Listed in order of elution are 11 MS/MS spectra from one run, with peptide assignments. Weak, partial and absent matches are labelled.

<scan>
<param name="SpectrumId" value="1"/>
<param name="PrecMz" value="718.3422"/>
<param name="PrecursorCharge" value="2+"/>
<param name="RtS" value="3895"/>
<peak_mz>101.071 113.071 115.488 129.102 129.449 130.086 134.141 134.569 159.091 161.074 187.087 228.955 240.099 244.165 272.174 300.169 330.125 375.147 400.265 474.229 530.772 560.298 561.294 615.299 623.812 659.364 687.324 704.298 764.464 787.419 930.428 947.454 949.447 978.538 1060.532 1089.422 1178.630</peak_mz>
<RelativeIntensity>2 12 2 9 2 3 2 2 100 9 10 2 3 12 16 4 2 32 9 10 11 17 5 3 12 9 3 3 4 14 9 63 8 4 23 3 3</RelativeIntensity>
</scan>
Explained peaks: imm. W (159.091); y7+ (947.454); b3+ (375.147); y8+ (1060.532); y4+ (560.298); int. WI-CO (272.174); y6+ (787.419); y2+ (244.165); y9++ (623.812); y8++ (530.772); y7++ (474.229); y7-NH3+ (930.428); y3+ (400.265); y5+ (659.364); a2+ (161.074); y1-H2O+ (129.102); int. WI (300.169); y9-NH3++ (615.299); y1-NH3+ (130.086); imm. Q (101.071)
Rank 1: GMWIC(cam)QVC(cam)RPK as its M+1 isotope
Reliability: 99%
Other possibilities: n/a
Taxon: Mus musculus

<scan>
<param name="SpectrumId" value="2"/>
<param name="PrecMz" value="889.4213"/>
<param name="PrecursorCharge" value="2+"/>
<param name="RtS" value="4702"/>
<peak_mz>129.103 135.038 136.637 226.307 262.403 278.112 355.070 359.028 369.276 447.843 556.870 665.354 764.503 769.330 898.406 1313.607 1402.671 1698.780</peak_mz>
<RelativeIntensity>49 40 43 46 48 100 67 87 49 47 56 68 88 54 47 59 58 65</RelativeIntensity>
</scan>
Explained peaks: b2+ (278.112); y5+ (665.354); y10+ (1313.607)
Rank 1: YNVSC(cam)IMIMPQHQR as its M+1 isotope
Reliability: 50%
Other possibilities: n/a

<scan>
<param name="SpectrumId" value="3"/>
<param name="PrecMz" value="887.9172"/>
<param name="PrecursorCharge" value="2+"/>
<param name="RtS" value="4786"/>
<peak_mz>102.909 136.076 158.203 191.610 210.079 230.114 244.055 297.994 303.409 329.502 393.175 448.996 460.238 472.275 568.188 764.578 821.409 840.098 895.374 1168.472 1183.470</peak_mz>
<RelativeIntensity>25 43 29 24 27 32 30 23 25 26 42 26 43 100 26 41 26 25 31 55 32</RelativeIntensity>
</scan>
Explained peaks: y4+ (460.238); imm. Y (136.076); b3+ (393.175); b2+ (230.114); y8+ (895.374)
Rank 1: QTYLVC(cam)LC(cam)TSSPSEK as its M+2 isotope
Reliability: 65%
Other possibilities: n/a

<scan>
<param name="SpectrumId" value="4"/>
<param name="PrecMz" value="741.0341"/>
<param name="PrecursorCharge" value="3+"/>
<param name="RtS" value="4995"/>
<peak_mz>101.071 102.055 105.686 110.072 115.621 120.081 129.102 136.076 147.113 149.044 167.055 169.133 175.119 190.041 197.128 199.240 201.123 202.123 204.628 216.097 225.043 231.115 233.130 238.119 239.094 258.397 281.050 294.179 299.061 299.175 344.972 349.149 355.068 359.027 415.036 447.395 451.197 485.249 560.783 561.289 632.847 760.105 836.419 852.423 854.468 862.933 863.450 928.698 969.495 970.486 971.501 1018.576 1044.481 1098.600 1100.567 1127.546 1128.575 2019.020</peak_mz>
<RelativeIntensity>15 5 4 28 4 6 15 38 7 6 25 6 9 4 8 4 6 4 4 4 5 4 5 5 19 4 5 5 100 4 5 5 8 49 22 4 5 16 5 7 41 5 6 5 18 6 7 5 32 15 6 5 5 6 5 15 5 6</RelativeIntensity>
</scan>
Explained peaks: imm. Y (136.076); y9+ (969.495); imm. H (110.072); y9++ (485.249); y11+ (1127.546); a2+ (101.071); y1+ (175.119); imm. F (120.081); y17++ (862.933); b4+ (349.149)
Rank 1: GAYGFPVTTQASAPASMGHLTR as its M+1 isotope
Reliability: 60%
Other possibilities: n/a

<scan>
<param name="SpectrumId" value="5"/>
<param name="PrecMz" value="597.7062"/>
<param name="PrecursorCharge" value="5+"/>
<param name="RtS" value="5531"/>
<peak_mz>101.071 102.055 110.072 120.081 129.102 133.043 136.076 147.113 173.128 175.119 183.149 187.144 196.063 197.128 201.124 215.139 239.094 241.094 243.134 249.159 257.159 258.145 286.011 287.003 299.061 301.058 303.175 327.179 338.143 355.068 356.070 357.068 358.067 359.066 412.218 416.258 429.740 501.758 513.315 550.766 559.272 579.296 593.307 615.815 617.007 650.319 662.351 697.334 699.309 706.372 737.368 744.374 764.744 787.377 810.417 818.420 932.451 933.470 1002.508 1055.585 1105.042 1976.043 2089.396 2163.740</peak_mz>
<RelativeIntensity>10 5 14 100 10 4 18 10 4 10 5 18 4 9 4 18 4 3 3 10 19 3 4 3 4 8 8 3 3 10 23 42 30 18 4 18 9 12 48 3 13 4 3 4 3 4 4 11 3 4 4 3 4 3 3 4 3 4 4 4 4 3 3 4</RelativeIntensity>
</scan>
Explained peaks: imm. F (120.081); y4+ (513.315); y4++ (257.159); imm. Y (136.076); y3+ (416.258); imm. H (110.072); b9++ (559.272); y1+ (175.119); a2+ (249.159); imm. Q (101.071); y2+ (303.175); imm. E (102.055); int. SL-CO (173.128); y16++ (933.470); int. SL (201.124); b10++ (615.815); imm. C(cam) (133.043); b19++ (1105.042); y9+ (1055.585); int. AEH (338.143); y17-H2O+ (1976.043); b7+ (932.451); b6-NH3+ (787.377); b9-NH3++ (550.766)
Rank 1: LYKDHFQGQLC(cam)SLAEHPIANFPLQR as its M+2 isotope
Reliability: 90%
Other possibilities: n/a
Taxon: Mus musculus

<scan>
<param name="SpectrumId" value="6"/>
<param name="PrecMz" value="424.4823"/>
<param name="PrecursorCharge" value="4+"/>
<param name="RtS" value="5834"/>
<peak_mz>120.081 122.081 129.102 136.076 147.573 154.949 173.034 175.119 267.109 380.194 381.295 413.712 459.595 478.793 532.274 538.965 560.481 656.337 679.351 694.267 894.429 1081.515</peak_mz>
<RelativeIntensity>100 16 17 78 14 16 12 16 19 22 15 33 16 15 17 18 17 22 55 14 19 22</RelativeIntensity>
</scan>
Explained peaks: imm. F (120.081); imm. Y (136.076); y5+ (679.351); y6++ (413.712); b3+ (380.194); b5+ (656.337); b2+ (267.109); y4+ (532.274); y1+ (175.119)
Rank 1: EHLYLVLFFDNKR as its M+1 isotope
Reliability: 99%
Other possibilities: n/a
Taxon: Mus musculus

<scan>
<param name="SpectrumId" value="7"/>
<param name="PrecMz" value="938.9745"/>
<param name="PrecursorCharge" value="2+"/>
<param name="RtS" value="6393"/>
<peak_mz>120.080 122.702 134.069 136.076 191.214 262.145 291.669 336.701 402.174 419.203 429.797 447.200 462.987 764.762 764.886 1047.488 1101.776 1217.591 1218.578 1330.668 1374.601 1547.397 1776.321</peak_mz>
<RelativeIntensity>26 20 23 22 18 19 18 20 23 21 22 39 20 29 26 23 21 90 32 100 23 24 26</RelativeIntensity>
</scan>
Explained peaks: y12+ (1330.668); y11+ (1217.591); b6+ (447.200); imm. F (120.080); y9+ (1047.488); a6+ (419.203)
Rank 1: FGGGGAVLGIDNVC(cam)ELAAR as its M+1 isotope
Reliability: 60%
Other possibilities: n/a

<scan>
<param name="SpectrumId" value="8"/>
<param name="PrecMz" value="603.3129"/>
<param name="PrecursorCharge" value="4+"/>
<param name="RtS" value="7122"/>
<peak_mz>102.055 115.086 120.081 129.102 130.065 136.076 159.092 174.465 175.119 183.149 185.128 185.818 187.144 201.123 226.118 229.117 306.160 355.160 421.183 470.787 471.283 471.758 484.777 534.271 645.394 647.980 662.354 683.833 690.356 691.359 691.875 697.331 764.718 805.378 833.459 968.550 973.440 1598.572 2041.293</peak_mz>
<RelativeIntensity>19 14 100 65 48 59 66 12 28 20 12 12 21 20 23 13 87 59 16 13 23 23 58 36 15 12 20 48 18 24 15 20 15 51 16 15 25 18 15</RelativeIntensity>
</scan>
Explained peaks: imm. F (120.081); imm. Y (136.076); int. PQE (355.160); b9++ (484.777); y4+ (534.271); y1+ (175.119); y7+ (973.440); y5+ (697.331); imm. E (102.055); y3+ (421.183); b9+ (968.550)
Rank 1: RKTEGVSPIPQEIFEYLMDR as its M+2 isotope
Reliability: 90%
Other possibilities: n/a
Taxon: Mus musculus

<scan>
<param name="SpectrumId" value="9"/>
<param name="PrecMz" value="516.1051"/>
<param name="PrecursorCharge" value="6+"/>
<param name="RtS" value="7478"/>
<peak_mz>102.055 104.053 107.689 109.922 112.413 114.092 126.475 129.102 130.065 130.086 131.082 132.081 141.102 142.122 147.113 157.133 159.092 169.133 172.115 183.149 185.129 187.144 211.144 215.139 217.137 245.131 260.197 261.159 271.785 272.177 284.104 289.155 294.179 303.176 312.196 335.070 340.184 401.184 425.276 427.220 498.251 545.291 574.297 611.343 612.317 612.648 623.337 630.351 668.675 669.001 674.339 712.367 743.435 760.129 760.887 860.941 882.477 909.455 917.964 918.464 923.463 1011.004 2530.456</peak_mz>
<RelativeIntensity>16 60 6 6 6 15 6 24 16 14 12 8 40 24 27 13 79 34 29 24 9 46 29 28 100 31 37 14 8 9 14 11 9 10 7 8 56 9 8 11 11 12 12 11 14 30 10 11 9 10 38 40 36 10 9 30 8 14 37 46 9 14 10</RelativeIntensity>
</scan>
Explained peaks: imm. W (159.092); imm. M (104.053); int. PLE (340.184); a2+ (187.144); y15++ isotope (918.464); y16+++ (674.339); y2+ (260.197); y15++ (917.964); y15+++ isotope (612.648); y14++ (860.941); b2+ (215.139); y1+ (147.113); y1-H2O+ (129.102); imm. E (102.055); y16++ (1011.004); y1-NH3+ (130.086); y15-NH3++ (909.455); y15+++ (612.317); y13+++ (545.291); y14+++ (574.297); int. PLES (427.220); int. PLESAL (611.343); b6-H2O+ (623.337); y12++ (760.887); b3-H2O+ (294.179); b4+ (425.276); b3+ (312.196)
Rank 1: ITPLESALMIWNSIEKEHDKLHDEIK as its M+2 isotope
Reliability: 90%
Other possibilities: n/a
Taxon: Mus musculus

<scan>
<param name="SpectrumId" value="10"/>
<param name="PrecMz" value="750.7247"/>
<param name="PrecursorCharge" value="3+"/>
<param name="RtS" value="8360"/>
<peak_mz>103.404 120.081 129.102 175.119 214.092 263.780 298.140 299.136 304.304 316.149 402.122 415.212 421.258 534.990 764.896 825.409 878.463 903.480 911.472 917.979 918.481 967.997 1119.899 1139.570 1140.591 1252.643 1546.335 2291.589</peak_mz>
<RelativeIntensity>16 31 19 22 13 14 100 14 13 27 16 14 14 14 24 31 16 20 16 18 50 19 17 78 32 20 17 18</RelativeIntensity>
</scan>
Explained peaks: b3-H2O+ (298.140); y10+ (1139.570); y16++ (918.481); y6+ (825.409); imm. F (120.081); b3+ (316.149); y1+ (175.119); y11+ (1252.643); y17++ (967.997); y3+ (421.258); b4+ (415.212)
Rank 1: DSLVFLAN(deam)HLGASVQEFFVR
Reliability: 65%
Other possibilities: DSLVFLANHLGASVQEFFVR as its M+1 isotope (20%)
Taxon: Mus musculus

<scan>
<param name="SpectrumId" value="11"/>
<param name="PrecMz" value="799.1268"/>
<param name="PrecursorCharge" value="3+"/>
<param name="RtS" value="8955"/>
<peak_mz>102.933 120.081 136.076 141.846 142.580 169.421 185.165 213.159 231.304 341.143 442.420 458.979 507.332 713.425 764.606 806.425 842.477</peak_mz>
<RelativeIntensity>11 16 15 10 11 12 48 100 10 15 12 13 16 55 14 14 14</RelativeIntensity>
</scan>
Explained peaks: b2+ (213.159); y6+ (713.425); a2+ (185.165); imm. F (120.081); int. PEGG (341.143); y7+ (842.477)
Rank 1: VLLPEGGITAIVEFLEPLEARK as its M+1 isotope
Reliability: 60%
Other possibilities: n/a

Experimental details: The material is from Mus musculus. Nuclear extract, anti-FLAG bead pull-down, 3xFLAG peptide elution, SDS-PAGE, in-gel trypsin digestion, StageTip cleanup; nanoLC on 50 cm EASY-Spray column, Orbitrap Fusion Lumos DDA with HCD and ion trap MS2. Recorded for this sample: strain: E14 embryonic stem cells; material: nuclear extract; genotype: endogenous N-terminal FLAG-HA-tagged Kat6b; treatment: FLAG affinity purification, bait KAT6B; extract: anti-FLAG pull-down eluate, in-gel trypsin digest. The digest was prepared with trypsin. MS2 spectra: HCD, acquired on Orbitrap Fusion Lumos.